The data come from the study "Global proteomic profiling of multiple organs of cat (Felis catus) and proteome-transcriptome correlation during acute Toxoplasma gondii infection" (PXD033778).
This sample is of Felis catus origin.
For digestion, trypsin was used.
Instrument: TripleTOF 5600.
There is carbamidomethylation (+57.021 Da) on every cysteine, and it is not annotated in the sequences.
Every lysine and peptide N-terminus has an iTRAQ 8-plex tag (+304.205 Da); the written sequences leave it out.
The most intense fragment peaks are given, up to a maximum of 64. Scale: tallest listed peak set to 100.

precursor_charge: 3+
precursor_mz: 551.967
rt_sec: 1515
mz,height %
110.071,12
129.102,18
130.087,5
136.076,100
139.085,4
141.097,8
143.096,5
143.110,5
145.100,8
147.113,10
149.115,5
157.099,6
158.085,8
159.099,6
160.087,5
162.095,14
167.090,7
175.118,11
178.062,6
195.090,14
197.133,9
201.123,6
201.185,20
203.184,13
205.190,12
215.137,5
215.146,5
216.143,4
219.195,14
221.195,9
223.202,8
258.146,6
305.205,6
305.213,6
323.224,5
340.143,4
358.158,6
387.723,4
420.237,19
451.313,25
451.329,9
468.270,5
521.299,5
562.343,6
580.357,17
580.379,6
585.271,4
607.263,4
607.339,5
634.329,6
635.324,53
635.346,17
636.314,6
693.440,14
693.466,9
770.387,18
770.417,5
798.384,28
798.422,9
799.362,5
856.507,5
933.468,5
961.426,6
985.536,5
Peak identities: y1 +K (451.313), y2 +E (580.357), y3 +L (693.440), y4 +Y (856.507), b1 +D (420.237), b3 +TN (635.324), b4 +Y (798.384), y2-H2O (562.343), a3 (607.339), immonium Y (136.076), intact tag (305.213)
Assignment: DTNYYLEK
Certainty: secure, 99%
Modified residues: only the fixed ones
Monoisotopic mass: 1652.8871 Da
Explained intensity: 40%
Bonds covered: 6 of 7
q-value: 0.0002
From protein: Tetraspanin (TSPAN6, A0ABI7W416)
Residues: 164-171
Order taken from the database: T2-N3